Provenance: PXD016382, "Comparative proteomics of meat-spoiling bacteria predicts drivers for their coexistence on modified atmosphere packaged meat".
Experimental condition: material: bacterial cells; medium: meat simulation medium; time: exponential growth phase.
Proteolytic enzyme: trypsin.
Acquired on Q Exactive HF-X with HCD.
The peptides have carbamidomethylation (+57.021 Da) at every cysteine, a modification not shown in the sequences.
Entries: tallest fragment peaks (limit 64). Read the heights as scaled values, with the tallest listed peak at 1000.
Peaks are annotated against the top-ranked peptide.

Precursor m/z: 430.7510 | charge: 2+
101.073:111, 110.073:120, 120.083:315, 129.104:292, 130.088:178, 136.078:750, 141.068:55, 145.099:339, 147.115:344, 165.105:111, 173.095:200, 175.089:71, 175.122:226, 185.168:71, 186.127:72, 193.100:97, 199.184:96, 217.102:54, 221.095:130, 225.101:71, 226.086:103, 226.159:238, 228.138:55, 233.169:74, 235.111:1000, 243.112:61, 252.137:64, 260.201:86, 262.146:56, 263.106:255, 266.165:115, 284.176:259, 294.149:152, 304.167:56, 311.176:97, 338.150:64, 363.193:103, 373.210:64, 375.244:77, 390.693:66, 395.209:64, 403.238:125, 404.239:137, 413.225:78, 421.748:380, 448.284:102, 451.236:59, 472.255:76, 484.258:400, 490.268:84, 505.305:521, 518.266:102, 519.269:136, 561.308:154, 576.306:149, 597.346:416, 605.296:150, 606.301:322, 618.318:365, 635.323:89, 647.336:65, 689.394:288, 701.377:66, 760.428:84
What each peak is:
505.305  y5
421.748  precursor-H2O²⁺
147.115  y1
129.104  y1-H2O
130.088  y1-NH3
101.073  a1
226.086  b2-NH3
448.284  y4
260.201  y2
413.225  b4
225.101  b2-H2O
395.209  b4-H2O
243.112  b2
What it could be: {"QNIGSTLK": "99%"}
Modified residues: none
Chemical formula: C36H65N11O13
Precursor mass error: +12.9 ppm
Cleavages seen: 5 of 7
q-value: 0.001
Neutral mass: 859.487 Da